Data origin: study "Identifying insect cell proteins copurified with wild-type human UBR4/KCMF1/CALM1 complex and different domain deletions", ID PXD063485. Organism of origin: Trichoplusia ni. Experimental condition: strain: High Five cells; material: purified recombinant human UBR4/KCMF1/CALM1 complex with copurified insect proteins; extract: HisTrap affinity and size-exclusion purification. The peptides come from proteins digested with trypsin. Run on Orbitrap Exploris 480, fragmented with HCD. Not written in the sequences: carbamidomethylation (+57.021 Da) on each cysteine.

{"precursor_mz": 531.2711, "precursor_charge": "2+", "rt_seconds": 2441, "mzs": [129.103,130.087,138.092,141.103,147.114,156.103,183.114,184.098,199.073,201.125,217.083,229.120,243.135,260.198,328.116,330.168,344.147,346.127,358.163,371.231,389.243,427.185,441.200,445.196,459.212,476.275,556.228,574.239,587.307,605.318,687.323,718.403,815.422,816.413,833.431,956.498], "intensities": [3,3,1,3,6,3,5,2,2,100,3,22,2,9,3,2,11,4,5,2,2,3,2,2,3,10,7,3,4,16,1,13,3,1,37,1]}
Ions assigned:
- y1 +K, 147.114
- y2 +I, 260.198
- y3 +E, 389.243
- y4 +S, 476.275
- y5 +E, 605.318
- y6 +I, 718.403
- y7 +D, 833.431
- b2 +DL, 229.120
- b3 +D, 344.147
- y1-H2O, 129.103
- y1-NH3, 130.087
- y3-H2O, 371.231
- y5-H2O, 587.307
- y7-H2O, 815.422
- a2, 201.125
- int ES-H2O, 199.073
- int ES, 217.083
- int IE, 243.135
- int ESE-H2O, 328.116
- int IES, 330.168
- int ESE, 346.127
- int DIE, 358.163
- int DIES, 445.196
- int IESE, 459.212
Shortlist: {"DLDIESEIK": 0.99}
Mods: none
Mass error: -1.1 ppm
Explained intensity: 89%
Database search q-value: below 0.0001
Source protein: Kinesin-like protein KIF20B isoform X1 (LOC113499871, A0A7E5W7P1)
Protein positions: 945-953
Taxon: Trichoplusia ni
Neutral mass: 1060.528 Da
Order not shown by the fragments: D1-L2